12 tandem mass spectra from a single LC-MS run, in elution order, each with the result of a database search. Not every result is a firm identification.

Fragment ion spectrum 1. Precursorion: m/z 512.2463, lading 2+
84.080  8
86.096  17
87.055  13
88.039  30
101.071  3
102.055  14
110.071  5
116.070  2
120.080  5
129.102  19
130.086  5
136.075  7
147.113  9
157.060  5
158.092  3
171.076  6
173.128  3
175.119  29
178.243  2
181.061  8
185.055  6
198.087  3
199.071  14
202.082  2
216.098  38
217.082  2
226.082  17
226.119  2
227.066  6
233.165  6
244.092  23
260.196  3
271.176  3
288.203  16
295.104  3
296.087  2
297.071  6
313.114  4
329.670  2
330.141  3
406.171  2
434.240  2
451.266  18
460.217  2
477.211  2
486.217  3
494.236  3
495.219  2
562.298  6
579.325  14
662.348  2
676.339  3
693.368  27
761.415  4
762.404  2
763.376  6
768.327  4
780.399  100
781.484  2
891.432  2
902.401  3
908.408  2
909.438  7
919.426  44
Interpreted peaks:
- 86.096: imm L/I
- 87.055: a1
- 101.071: imm Q
- 102.055: imm E
- 136.075: imm Y
- 158.092: y1-NH3
- 175.119: y1
- 199.071: int ES-H2O
- 202.082: int SN
- 216.098: a2
- 217.082: int ES
- 226.082: b2-H2O
- 227.066: b2-NH3
- 244.092: b2
- 271.176: y2-NH3
- 288.203: y2
- 313.114: b3-H2O
- 330.141: int SNQ
- 406.171: int NQY
- 434.240: y3-NH3
- 451.266: y3
- 562.298: y4-NH3
- 579.325: y4
- 676.339: y5-NH3
- 693.368: y5
- 763.376: y6-NH3
- 780.399: y6
- 891.432: y7-H2O
- 909.438: y7
Putative IDs:
* NESNQYIR (99%)
Formula: C42H66N14O16; Matched intensity: 65%; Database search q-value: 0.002; Precursor neutral mass: 1022.478 Da; Stretches of unproven order: none

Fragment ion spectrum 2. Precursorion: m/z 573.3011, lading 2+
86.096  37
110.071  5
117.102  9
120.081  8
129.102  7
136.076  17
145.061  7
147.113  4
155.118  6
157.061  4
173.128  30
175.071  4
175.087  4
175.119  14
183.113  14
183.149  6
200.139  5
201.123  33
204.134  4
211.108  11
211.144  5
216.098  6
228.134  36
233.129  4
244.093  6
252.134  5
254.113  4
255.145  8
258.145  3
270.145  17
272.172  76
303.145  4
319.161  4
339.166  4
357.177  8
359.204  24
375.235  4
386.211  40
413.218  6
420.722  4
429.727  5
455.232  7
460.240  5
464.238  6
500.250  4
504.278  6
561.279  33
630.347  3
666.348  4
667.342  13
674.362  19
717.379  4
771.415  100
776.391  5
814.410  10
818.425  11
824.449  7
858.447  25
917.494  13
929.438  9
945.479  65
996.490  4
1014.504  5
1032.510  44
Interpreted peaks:
- 86.096: imm L/I
- 157.061: int SS-H2O
- 173.128: a2
- 175.071: int SS
- 175.119: y1
- 183.113: b2-H2O
- 183.149: int PL-CO
- 201.123: b2
- 211.144: int PL
- 255.145: y2-NH3
- 270.145: b3-H2O
- 272.172: y2
- 357.177: b4-H2O
- 359.204: y3
- 386.211: y6^2
- 413.218: int PLW(ox)
- 420.722: y7-H2O^2
- 429.727: y7^2
- 464.238: y8-H2O^2
- 500.250: int SPLW(ox)
- 561.279: y4
- 674.362: y5
- 771.415: y6
- 858.447: y7
- 945.479: y8
- 1014.504: y9-H2O
- 1032.510: y9
Putative IDs:
* LSSSPLW(ox)SPR (75%)
Precursor neutral mass: 1144.588 Da

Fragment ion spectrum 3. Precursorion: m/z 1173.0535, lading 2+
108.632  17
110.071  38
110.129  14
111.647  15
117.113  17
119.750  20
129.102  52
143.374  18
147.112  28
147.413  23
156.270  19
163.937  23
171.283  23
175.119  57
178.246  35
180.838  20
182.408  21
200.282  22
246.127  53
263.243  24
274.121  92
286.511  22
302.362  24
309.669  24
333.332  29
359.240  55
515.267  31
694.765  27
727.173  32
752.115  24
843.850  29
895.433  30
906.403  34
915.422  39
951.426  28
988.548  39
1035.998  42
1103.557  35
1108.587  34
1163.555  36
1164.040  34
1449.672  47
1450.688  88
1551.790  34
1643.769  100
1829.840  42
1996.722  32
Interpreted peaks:
- 110.071: imm H
- 175.119: y1
- 246.127: a2
- 274.121: b2
- 359.240: y3
- 515.267: b4
- 895.433: b7
- 906.403: y17-H2O^2
- 915.422: y17^2
- 988.548: y9
- 1035.998: y19^2
- 1103.557: y10
- 1163.555: precursor-H2O^2
- 1164.040: precursor-NH3^2
- 1449.672: y14
- 1643.769: y16
- 1829.840: y17
Putative IDs:
* C(cam)LIQWGHGSSDDEKVASDLAR picked at isotope +1 (90%)
Formula: C98H154N30O35S; Matched intensity: 49%; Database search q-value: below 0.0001; Precursor neutral mass: 2344.092 Da (M+1 peak); Stretches of unproven order: C1-L2, I3-Q4, G6-H7, G8-D11, E13-D18, L19-A20

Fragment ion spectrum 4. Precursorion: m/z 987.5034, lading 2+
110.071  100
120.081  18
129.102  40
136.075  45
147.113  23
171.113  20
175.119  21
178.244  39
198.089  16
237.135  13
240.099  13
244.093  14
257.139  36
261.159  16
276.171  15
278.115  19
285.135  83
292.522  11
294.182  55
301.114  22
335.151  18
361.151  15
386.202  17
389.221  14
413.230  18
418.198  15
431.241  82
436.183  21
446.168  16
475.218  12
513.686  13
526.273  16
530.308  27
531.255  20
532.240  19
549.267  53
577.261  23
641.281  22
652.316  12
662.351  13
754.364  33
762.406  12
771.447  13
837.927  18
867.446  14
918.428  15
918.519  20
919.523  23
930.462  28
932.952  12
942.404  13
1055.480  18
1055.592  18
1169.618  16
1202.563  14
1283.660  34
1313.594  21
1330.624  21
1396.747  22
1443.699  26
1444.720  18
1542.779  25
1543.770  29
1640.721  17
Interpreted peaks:
- 110.071: imm H
- 120.081: imm F
- 129.102: y1-H2O
- 136.075: imm Y
- 147.113: y1
- 171.113: b2
- 237.135: int VH
- 244.093: int GEG
- 257.139: int HF-CO
- 276.171: y2-H2O
- 278.115: int GGY
- 285.135: int HF
- 294.182: y2
- 301.114: int GEGG
- 389.221: int FQL
- 413.230: y3-H2O
- 431.241: y3
- 526.273: int HFQL
- 530.308: y4
- 549.267: a6
- 577.261: b6
- 771.447: y6
- 918.428: b9
- 918.519: y7
- 919.523: y7 13C
- 930.462: y16^2
- 1055.480: b10
- 1055.592: y8
- 1169.618: y9
- 1202.563: b11
- 1283.660: y10
- 1313.594: b12-NH3
- 1330.624: b12
- 1396.747: y11
- 1443.699: b13
- 1542.779: b14
- 1543.770: b14 13C
Putative IDs:
* IGEGGYINNHFQLVHFK picked at isotope +1 (99%)
Formula: C92H133N25O24; Matched intensity: 70%; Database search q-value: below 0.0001; Precursor neutral mass: 1972.992 Da (M+1 peak); Stretches of unproven order: E3-Y6

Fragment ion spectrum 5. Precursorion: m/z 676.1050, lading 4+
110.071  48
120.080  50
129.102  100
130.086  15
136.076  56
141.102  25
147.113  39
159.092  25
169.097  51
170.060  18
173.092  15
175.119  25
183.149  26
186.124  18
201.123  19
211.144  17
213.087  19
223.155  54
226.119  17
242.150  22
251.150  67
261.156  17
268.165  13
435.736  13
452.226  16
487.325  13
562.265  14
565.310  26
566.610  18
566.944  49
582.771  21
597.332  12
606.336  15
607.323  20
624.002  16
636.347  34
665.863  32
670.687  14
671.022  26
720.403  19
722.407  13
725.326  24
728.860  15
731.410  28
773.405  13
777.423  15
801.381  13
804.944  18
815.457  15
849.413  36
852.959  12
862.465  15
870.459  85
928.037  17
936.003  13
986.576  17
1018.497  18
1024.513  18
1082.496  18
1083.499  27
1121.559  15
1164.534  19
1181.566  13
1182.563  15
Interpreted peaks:
- 110.071: imm H
- 136.076: imm Y
- 175.119: y1
- 242.150: b3
- 435.736: y8^2
- 452.226: y4
- 565.310: y5
- 566.610: y15^3
- 607.323: b6
- 636.347: y6
- 720.403: b7
- 773.405: y7
- 777.423: b8
- 849.413: y15^2
- 870.459: y8
- 986.576: b10-H2O
Putative IDs:
* AGLLHDIGKVPDEE(me)TELPHALYGGR (10%)
* AGLLHDIGKVPDE(me)ETELPHALYGGR (10%)
* AGLLHDIGKVPDEETE(me)LPHALYGGR (10%)
Precursor neutral mass: 2700.391 Da

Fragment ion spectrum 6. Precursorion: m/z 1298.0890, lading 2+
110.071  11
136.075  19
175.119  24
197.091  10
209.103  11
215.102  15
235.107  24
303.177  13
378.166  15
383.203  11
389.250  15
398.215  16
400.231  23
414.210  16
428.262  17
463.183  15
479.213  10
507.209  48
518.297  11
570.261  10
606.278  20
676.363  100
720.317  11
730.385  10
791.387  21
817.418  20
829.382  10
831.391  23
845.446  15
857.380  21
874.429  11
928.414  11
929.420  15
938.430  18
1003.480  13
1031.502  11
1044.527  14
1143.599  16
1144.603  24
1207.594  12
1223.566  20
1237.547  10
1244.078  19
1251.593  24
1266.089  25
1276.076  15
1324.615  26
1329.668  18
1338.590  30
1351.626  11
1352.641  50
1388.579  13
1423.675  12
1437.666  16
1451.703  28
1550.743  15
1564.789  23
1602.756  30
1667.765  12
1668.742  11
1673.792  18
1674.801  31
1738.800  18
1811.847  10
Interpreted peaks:
- 110.071: imm H
- 136.075: imm Y
- 175.119: y1
- 389.250: y3
- 479.213: int SYEV
- 518.297: y4
- 676.363: y6
- 791.387: y7
- 829.382: b16^2
- 874.429: y8-CH4SO
- 929.420: b8
- 938.430: y8
- 1143.599: y11-CH4SO
- 1207.594: y11
- 1266.089: precursor-CH4SO^2
- 1329.668: y13-CH4SO
- 1388.579: b13
- 1602.756: y16-CH4SO
Putative IDs:
* ASYEVNH(cam)AGTDADVAVM(ox)DGTELTR (35%)
Precursor neutral mass: 2594.163 Da

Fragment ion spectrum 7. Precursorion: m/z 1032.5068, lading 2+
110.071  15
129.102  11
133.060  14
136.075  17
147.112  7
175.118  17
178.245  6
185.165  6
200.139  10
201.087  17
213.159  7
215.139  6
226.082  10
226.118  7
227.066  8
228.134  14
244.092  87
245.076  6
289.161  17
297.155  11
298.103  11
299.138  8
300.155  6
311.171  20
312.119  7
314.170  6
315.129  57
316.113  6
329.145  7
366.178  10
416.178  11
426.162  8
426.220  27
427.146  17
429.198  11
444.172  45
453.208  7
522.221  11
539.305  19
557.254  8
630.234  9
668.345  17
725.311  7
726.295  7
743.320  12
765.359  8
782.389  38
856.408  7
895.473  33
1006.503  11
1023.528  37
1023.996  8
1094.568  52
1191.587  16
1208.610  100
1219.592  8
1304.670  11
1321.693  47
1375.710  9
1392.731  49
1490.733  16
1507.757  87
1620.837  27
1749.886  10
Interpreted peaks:
- 110.071: imm H
- 175.118: y1
- 200.139: int LN-CO
- 201.087: int AE
- 226.082: b2-H2O
- 227.066: b2-NH3
- 228.134: int LN
- 244.092: b2
- 289.161: y2
- 298.103: b3-NH3
- 300.155: int IDA
- 314.170: int AEI
- 315.129: b3
- 329.145: int QAE
- 416.178: a4
- 426.162: b4-H2O
- 426.220: y3
- 427.146: b4-NH3
- 429.198: int AEID
- 444.172: b4
- 539.305: y4
- 557.254: b5
- 668.345: y5
- 725.311: b7-H2O
- 726.295: b7-NH3
- 743.320: b7
- 765.359: y6-NH3
- 782.389: y6
- 856.408: b8
- 895.473: y7
- 1006.503: y8-NH3
- 1023.528: y8
- 1023.996: precursor-NH3^2
- 1094.568: y9
- 1191.587: y10-NH3
- 1208.610: y10
- 1304.670: y11-NH3
- 1321.693: y11
- 1375.710: y12-NH3
- 1392.731: y12
- 1490.733: y13-NH3
- 1507.757: y13
- 1620.837: y14
- 1749.886: y15
Putative IDs:
* DQAEIDALNAQINELHNR (75%)
Precursor neutral mass: 2062.999 Da

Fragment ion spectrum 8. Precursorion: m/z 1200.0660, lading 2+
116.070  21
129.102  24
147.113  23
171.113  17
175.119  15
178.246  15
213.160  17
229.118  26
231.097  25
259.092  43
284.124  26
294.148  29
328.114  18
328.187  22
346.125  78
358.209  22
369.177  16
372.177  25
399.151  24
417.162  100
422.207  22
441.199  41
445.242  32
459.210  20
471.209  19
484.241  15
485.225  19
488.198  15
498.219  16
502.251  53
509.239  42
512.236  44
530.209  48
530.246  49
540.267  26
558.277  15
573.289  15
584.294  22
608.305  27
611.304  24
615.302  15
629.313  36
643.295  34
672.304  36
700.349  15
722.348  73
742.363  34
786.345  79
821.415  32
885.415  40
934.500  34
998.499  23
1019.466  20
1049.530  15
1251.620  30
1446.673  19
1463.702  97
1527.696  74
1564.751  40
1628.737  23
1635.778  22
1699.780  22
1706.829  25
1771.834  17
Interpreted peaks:
- 129.102: y1-H2O
- 147.113: y1
- 284.124: b3-H2O
- 294.148: y2
- 328.114: int SE(me)D-H2O
- 328.187: int DLV
- 346.125: int SE(me)D
- 358.209: y4-CH4SO
- 372.177: int E(me)DL
- 399.151: b4-H2O
- 417.162: b4
- 422.207: y4
- 445.242: y5-CH4SO
- 459.210: int SE(me)DL
- 502.251: a5
- 509.239: y5
- 512.236: b5-H2O
- 530.209: int PDTTD
- 530.246: b5
- 608.305: y6-CH4SO
- 611.304: b6-H2O
- 629.313: b6
- 643.295: int PDTTDL
- 672.304: y6
- 700.349: b7
- 722.348: y7-CH4SO
- 786.345: y7
- 821.415: y8-CH4SO
- 885.415: y8
- 934.500: y9-CH4SO
- 998.499: y9
- 1049.530: y10-CH4SO
- 1251.620: y12-CH4SO
- 1463.702: y14-CH4SO
- 1527.696: y14
- 1564.751: y15-CH4SO
- 1628.737: y15
- 1635.778: y16-CH4SO
- 1699.780: y16
- 1706.829: y17-CH4SO
Putative IDs:
* ASE(me)DLVAATPDTTDLVNYSGAM(ox)K (85%)
Formula: C101H163N25O40S; Matched intensity: 75%; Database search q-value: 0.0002; Precursor neutral mass: 2398.117 Da; Stretches of unproven order: A1-D4, P10-D14, G20-A21

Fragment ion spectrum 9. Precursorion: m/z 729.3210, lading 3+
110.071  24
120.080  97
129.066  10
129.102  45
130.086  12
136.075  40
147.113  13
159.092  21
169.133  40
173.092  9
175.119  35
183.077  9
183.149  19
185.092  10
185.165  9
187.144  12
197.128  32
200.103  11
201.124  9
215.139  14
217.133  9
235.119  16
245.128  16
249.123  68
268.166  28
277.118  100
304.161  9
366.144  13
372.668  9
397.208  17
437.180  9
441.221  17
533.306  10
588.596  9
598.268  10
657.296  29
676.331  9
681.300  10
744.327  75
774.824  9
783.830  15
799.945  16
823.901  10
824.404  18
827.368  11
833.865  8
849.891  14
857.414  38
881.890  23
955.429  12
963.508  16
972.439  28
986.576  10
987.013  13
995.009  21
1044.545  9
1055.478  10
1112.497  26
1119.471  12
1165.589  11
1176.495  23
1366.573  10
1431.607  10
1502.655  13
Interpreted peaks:
- 110.071: imm H
- 120.080: imm F
- 159.092: imm W
- 169.133: int PV-CO
- 175.119: y1
- 197.128: int PV
- 201.124: int LS
- 217.133: int FP-CO
- 245.128: int FP
- 249.123: a2
- 268.166: int PVA
- 277.118: b2
- 304.161: y2
- 372.668: y6^2
- 397.208: int PVAE
- 441.221: y3
- 657.296: y5
- 744.327: y6
- 774.824: y13-H2O^2
- 783.830: y13^2
- 849.891: y15-CH4SO^2
- 857.414: y7
- 881.890: y15^2
- 955.429: y16^2
- 972.439: y8
- 1055.478: y9-CH4SO
- 1112.497: y10-CH4SO
- 1119.471: y9
- 1176.495: y10
- 1366.573: y11
- 1431.607: y12-CH4SO
- 1502.655: y13-CH4SO
Putative IDs:
* FEFPVAEW(kyn)GM(ox)DLSSEHER (90%)
Formula: C96H136N24O33S; Matched intensity: 67%; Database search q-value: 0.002; Precursor neutral mass: 2184.941 Da; Stretches of unproven order: F1-E2, P4-V5, A6-E7, S14-E15

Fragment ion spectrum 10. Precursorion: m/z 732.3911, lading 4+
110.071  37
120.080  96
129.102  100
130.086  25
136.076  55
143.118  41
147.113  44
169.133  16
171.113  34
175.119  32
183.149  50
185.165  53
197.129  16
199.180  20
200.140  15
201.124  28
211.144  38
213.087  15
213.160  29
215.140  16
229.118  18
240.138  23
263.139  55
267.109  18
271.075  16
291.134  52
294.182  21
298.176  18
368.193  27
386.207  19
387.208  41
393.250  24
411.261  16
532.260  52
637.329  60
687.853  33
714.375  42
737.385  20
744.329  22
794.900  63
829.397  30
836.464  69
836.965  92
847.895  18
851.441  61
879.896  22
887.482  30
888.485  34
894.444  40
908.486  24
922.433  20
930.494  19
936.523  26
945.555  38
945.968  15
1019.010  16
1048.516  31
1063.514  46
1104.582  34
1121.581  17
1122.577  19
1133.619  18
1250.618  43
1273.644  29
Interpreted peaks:
- 110.071: imm H
- 129.102: y1-H2O
- 130.086: y1-NH3
- 143.118: a2
- 147.113: y1
- 171.113: b2
- 298.176: int VTP
- 368.193: b4-H2O
- 386.207: b4
- 411.261: int VTPL
- 532.260: y9^2
- 637.329: y11^2
- 687.853: y12^2
- 714.375: y6
- 737.385: y13^2
- 794.900: y14^2
- 829.397: y7
- 851.441: y15^2
- 1063.514: y9
- 1273.644: y11
Putative IDs:
* AVNTVGIQVTEIIDVTPLPHN(deam)GC(cam)RPPK (90%)
Formula: C128H212N36O40S; Matched intensity: 36%; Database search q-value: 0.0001; Precursor neutral mass: 2925.535 Da; Stretches of unproven order: A1-V2, N3-T4, V5-I12, P17-L18, P19-H20, G22-P26

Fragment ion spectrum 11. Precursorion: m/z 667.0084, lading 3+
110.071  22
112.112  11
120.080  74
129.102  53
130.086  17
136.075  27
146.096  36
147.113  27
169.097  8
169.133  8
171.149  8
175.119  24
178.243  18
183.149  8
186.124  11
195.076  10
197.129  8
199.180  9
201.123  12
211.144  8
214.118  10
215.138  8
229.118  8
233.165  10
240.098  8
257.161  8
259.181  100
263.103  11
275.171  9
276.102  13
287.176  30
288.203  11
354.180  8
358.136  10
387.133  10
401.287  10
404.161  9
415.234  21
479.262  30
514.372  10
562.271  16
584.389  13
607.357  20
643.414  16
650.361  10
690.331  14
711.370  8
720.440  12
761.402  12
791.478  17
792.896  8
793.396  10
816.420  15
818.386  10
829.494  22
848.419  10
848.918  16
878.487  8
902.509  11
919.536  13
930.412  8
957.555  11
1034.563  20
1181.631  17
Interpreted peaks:
- 112.112: a1
- 120.080: imm F
- 129.102: y1-H2O
- 130.086: y1-NH3
- 147.113: y1
- 186.124: int KG
- 257.161: y2-H2O
- 259.181: a2
- 263.103: int FD
- 275.171: y2
- 276.102: int QM(ox)
- 287.176: b2
- 404.161: int QM(ox)Q
- 415.234: b3
- 479.262: y4
- 562.271: b4
- 607.357: y5
- 690.331: b5
- 720.440: y6
- 791.478: y7
- 792.896: y13^2
- 793.396: y13^2 13C
- 818.386: b6
- 848.419: y14-NH3^2
- 848.918: y14-NH3^2 13C
- 902.509: y8-NH3
- 919.536: y8
- 1034.563: y9
- 1181.631: y10
Putative IDs:
* (+26)-LFQM(ox)QQFDQALKGFQK (90%)
Matched intensity: 59%; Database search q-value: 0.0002; Precursor neutral mass: 1998.003 Da; Stretches of unproven order: L1-F2, G13-F14

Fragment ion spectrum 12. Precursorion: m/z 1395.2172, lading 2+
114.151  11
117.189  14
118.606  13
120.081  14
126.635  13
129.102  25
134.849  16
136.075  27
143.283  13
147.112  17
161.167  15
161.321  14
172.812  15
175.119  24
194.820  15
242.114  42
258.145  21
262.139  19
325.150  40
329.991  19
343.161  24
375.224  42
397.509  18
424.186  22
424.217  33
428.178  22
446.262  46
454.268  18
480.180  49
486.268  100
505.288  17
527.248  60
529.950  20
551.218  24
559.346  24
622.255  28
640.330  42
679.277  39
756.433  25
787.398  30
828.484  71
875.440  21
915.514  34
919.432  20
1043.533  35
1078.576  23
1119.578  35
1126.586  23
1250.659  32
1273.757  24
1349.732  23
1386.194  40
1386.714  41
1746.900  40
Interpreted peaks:
- 120.081: imm F
- 129.102: y1-H2O
- 136.075: imm Y
- 147.112: y1
- 242.114: b2
- 262.139: y2
- 325.150: b3-H2O
- 343.161: b3
- 375.224: y3
- 424.217: b4-H2O
- 446.262: y4
- 454.268: int PATLA
- 559.346: y5
- 828.484: y8
- 915.514: y9
- 1043.533: b10
- 1078.576: y10
- 1250.659: y12
- 1349.732: y13
- 1386.714: precursor-NH3^2
- 1746.900: y16
Putative IDs:
* (ac)-AQTVSSADKLYSFVATYSPATLALDK (60%)
Precursor neutral mass: 2788.420 Da

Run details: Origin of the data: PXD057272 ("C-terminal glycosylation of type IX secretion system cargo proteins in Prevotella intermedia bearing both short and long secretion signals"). This one is from Prevotella intermedia ATCC 25611 = DSM 20706. The sample: strain: ATCC 25611; medium: brain-heart infusion and tryptic soy broth with hemin, vitamin K and cysteine; time: 24 h growth. Protease used: trypsin. Run on Orbitrap Fusion Lumos.